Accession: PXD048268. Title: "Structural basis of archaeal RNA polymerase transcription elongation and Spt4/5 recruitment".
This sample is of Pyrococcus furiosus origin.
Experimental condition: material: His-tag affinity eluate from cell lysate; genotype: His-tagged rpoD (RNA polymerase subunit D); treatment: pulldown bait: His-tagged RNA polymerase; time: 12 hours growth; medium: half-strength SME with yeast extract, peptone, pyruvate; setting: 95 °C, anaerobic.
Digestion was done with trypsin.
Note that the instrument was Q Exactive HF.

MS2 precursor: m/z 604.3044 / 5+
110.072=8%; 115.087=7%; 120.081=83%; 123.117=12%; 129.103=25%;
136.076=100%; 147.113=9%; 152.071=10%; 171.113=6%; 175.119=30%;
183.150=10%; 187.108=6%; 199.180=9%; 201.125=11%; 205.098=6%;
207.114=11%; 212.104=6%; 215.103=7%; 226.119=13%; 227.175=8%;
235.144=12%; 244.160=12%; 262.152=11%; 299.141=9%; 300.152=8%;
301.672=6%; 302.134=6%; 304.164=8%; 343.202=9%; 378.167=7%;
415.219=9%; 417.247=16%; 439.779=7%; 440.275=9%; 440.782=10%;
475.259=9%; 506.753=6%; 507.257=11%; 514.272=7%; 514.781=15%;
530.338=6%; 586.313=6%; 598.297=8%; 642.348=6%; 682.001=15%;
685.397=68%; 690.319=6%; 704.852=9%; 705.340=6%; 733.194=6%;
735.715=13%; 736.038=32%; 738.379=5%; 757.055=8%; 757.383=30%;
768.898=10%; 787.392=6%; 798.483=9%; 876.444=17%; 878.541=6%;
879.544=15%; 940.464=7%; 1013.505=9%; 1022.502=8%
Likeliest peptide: ISDVINVAYYEDVKEVYVNSDDGRVR (probable)
Theoretical neutral mass: 3016.4778 Da
Precursor error: +2.6 ppm
Explained intensity: 25%
Backbone bonds with an ion: 9 of 25
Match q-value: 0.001
Residues whose order the peaks leave open: I1-S2, D3-V4, I5-N6, V7-Y10, E11-V13, E15-D21, G23-V25
Peak annotations:
136.08,immonium Y
175.12,y1
201.13,b2
244.16,y4++
301.67,y5++
302.13,int(SDV)
343.20,int(DVK)
415.22,b4
642.35,b6
704.85,y12++
768.90,y13++
940.46,y16++